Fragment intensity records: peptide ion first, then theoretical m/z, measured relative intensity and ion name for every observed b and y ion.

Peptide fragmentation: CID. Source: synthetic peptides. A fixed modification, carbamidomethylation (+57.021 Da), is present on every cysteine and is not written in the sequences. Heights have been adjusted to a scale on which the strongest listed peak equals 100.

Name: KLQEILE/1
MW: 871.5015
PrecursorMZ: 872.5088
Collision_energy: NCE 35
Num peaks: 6
370.245 3 b3
499.287 8 b4
612.372 63 b5
631.330 4 y5
725.456 100 b6
744.414 5 y6

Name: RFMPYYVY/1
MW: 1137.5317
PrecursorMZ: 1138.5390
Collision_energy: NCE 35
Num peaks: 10
435.217 8 b3
444.213 1 y3
532.270 2 b4
607.276 1 y4
695.333 8 b5
704.329 6 y5
835.370 3 y6
858.397 36 b6
957.465 100 b7
982.438 2 y7

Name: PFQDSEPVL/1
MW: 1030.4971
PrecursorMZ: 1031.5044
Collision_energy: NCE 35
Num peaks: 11
328.223 4 y3
373.187 24 b3
457.266 2 y4
488.214 58 b4
544.298 3 y5
575.246 10 b5
659.325 3 y6
704.289 100 b6
787.383 7 y7
801.341 8 b7
900.410 51 b8

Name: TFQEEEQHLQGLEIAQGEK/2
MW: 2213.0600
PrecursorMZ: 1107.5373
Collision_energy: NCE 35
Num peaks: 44
333.177 9 y3
461.235 12 y4
472.756 5 y9^2
506.225 10 b4
532.273 52 y5
536.785 12 y10^2
571.759 8 b9^2
593.327 2 y11^2
635.267 9 b5
645.357 39 y6
661.857 40 y12^2
664.299 9 b11^2
720.841 9 b12^2
725.886 5 y13^2
764.310 9 b6
774.399 55 y7
785.363 6 b13^2
790.407 5 y14^2
854.929 10 y15^2
877.423 10 b15^2
887.483 16 y8
892.368 17 b7
919.450 6 y16^2
941.453 9 b16^2
944.505 100 y9
983.479 17 y17^2
1029.427 61 b8
1034.484 8 b18^2
1057.013 29 y18^2
1072.563 71 y10
1142.511 92 b9
1185.647 56 y11
1270.570 87 b10
1322.706 71 y12
1327.591 34 b11
1440.675 41 b12
1450.765 25 y13
1569.718 53 b13
1579.807 31 y14
1682.802 45 b14
1708.850 1 y15
1753.839 42 b15
1837.893 6 y16
1881.898 31 b16

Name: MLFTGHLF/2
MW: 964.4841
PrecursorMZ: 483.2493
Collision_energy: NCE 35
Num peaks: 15
166.086 1 y1
245.132 36 b2
279.170 2 y2
361.187 5 y6^2
392.200 11 b3
400.710 3 b7^2
416.229 2 y3
417.729 3 y7^2
473.251 10 y4
493.248 2 b4
574.298 20 y5
687.328 2 b6
721.367 100 y6
800.412 3 b7
834.451 9 y7

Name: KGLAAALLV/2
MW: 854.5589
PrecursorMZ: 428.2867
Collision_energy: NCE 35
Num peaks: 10
231.170 15 y2
313.205 2 b7^2
344.254 4 y3
369.747 59 b8^2
370.245 2 b4
415.292 4 y4
441.282 5 b5
512.319 4 b6
625.403 35 b7
738.487 100 b8

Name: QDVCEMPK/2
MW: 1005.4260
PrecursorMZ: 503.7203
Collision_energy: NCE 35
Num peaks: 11
147.113 7 y1
244.093 100 b2
332.643 12 y5^2
343.161 24 b3
375.206 72 y3
439.691 9 y7^2
632.234 14 b5
664.279 100 y5
763.275 50 b6
860.328 38 b7
878.375 19 y7

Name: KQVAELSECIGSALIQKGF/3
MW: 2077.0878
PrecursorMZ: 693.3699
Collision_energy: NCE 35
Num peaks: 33
223.108 4 y2
240.134 1 y4^2
257.161 1 b2
351.203 11 y3
427.266 2 b4
443.237 1 b8^2
460.764 5 y9^2
479.261 14 y4
517.306 2 y10^2
523.253 7 b9^2
556.309 3 b5
579.795 15 b10^2
592.345 23 y5
597.321 16 y11^2
608.306 7 b11^2
651.822 7 b12^2
661.842 3 y12^2
669.393 8 b6
705.429 15 y6
743.882 31 b14^2
756.425 2 b7
776.466 3 y7
800.424 35 b15^2
861.940 3 y16^2
863.499 4 y8
864.453 45 b16^2
885.468 2 b8
920.520 10 y9
928.501 65 b17^2
957.012 100 b18^2
975.504 4 y18^2
1045.498 1 b9
1158.582 10 b10

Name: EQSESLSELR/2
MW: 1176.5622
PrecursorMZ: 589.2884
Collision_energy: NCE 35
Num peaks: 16
175.119 5 y1
258.108 5 b2
288.203 29 y2
309.184 3 y5^2
417.246 29 y3
460.738 8 y8^2
474.183 2 b4
504.278 100 y4
524.767 20 y9^2
617.362 33 y5
674.299 2 b6
704.394 74 y6
833.436 13 y7
890.374 1 b8
920.468 37 y8
1003.458 1 b9

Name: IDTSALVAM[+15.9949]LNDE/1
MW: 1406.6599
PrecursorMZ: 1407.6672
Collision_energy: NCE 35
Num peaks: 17
488.235 6 b5
490.214 11 y4
601.319 8 b6
637.250 25 y5
700.388 44 b7
708.287 89 y6
771.425 43 b8
807.355 43 y7
918.460 85 b9
920.439 46 y8
991.477 18 y9
1031.544 95 b10
1078.509 14 y10
1145.587 55 b11
1179.556 23 y11
1260.614 100 b12
1294.583 3 y12

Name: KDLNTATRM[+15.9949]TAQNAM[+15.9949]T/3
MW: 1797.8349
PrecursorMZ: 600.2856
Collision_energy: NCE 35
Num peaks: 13
267.101 9 y2
338.138 3 y3
452.181 4 y4
524.266 4 b9^2
572.304 4 b5
574.790 6 b10^2
580.240 4 y5
610.309 10 b11^2
674.338 19 b12^2
731.359 23 b13^2
752.324 1 y7
766.878 100 b14^2
840.396 49 b15^2

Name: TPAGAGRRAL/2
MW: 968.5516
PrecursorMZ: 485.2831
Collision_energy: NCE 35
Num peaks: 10
199.108 27 b2
270.145 27 b3
350.714 18 y7^2
359.240 27 y3
384.217 100 b8^2
386.233 18 y8^2
398.203 36 b5
419.736 91 b9^2
434.759 100 y9^2
455.225 55 b6

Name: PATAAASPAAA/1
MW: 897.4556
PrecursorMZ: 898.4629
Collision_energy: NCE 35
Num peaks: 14
270.145 2 b3
329.182 9 y4
341.182 3 b4
412.219 12 b5
416.214 9 y5
483.256 21 b6
487.251 3 y6
558.288 5 y7
570.288 78 b7
629.325 4 y8
667.341 10 b8
730.373 4 y9
738.378 24 b9
809.415 100 b10

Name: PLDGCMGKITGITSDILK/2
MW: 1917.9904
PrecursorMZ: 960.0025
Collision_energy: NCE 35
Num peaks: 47
326.171 5 b3
373.281 10 y3
383.193 7 b4
474.274 3 y9^2
486.736 4 b9^2
488.308 4 y4
530.816 7 y10^2
537.260 3 b10^2
543.223 10 b5
565.770 5 b11^2
575.340 10 y5
594.864 3 y11^2
622.312 5 b12^2
623.374 5 y12^2
672.836 10 b13^2
674.264 10 b6
676.388 36 y6
688.895 5 y13^2
716.352 5 b14^2
731.285 11 b7
768.910 19 y14^2
773.866 52 b15^2
789.472 8 y7
797.421 100 y15^2
830.408 30 b16^2
846.493 44 y8
854.934 49 y16^2
859.380 44 b8
886.950 33 b17^2
911.476 22 y17^2
947.541 63 y9
972.464 22 b9
1060.625 60 y10
1073.512 21 b10
1130.533 16 b11
1188.720 14 y11
1243.617 42 b12
1245.741 48 y12
1344.665 25 b13
1376.782 23 y13
1431.697 7 b14
1536.812 4 y14
1546.724 30 b15
1593.834 8 y15
1659.808 21 b16
1708.861 3 y16
1772.892 7 b17